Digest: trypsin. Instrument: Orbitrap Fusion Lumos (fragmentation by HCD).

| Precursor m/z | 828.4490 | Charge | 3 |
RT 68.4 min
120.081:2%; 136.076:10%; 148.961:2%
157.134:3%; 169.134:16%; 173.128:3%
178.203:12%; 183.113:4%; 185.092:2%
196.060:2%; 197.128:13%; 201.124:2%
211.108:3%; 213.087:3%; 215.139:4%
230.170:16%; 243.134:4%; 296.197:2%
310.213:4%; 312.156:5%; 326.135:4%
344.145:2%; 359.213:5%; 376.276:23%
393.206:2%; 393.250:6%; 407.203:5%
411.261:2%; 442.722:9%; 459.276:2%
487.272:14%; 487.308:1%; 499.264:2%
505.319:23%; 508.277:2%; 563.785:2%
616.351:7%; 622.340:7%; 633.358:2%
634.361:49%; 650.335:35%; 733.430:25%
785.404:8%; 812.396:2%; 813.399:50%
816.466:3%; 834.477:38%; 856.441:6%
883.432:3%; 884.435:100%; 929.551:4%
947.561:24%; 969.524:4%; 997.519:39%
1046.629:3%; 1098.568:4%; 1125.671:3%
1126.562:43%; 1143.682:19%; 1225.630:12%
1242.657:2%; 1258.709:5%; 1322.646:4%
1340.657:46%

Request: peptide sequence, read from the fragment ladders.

Precursor: m/z 828.4490; charge: 3+; neutral mass: 2482.325 Da.

We read the y series from the C-terminus, starting from water plus a proton (19.018):
y1 376.276: +357.258 = K(+229.16)
y2 505.319: +129.043 = E
y3 634.361: +129.042 = E
y4 733.430: +99.069 = V
y5 834.477: +101.047 = T
y6 947.561: +113.084 = L/I
y7 1046.629: +99.068 = V
y8 1143.682: +97.053 = P
y9 1258.709: +115.027 = D
Step from the final y ion to the whole peptide (MH+): 1224.62 = a gap (residues unknown)

Take a proton (1.007) as the start and read the b series from the N-terminus:
b1 359.213: +358.206 = E with the terminal +229.16
b2 487.272: +128.059 = Q
b3 650.335: +163.063 = Y
b4 813.399: +163.064 = Y
b5 884.435: +71.036 = A
b6 997.519: +113.084 = L/I
b7 1126.562: +129.043 = E
b8 1225.630: +99.068 = V
b9 1340.657: +115.027 = D

Spectrum assigned to [TMT6plex]-EQYYAIEVDPVLTVEEK[TMT6plex] (calc. 2482.325 Da). Telling L from I takes more than these masses.

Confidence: confident
Peak annotations: [(136.076, "Imm-Y"), (169.134, "internal-PV-CO"), (173.128, "internal-TV-CO"), (183.113, "internal-TV-H2O"), (185.092, "internal-DP-CO"), (197.128, "internal-PV"), (201.124, "internal-TV"), (213.087, "internal-DP"), (215.139, "internal-LT"), (230.170, "intact tag"), (243.134, "internal-IE"), (310.213, "internal-PVL"), (312.156, "internal-VDP"), (326.135, "internal-EVD-H2O"), (344.145, "internal-EVD"), (359.213, "b1"), (376.276, "y1"), (411.261, "internal-PVLT"), (459.276, "a2"), (487.272, "b2"), (487.308, "y2-H2O"), (505.319, "y2"), (616.351, "y3-H2O"), (622.340, "a3"), (634.361, "y3"), (650.335, "b3"), (733.430, "y4"), (785.404, "a4"), (813.399, "b4"), (816.466, "y5-H2O"), (834.477, "y5"), (856.441, "a5"), (884.435, "b5"), (929.551, "y6-H2O"), (947.561, "y6"), (969.524, "a6"), (997.519, "b6"), (1046.629, "y7"), (1098.568, "a7"), (1125.671, "y8-H2O"), (1126.562, "b7"), (1143.682, "y8"), (1225.630, "b8"), (1258.709, "y9"), (1322.646, "b9-H2O"), (1340.657, "b9")]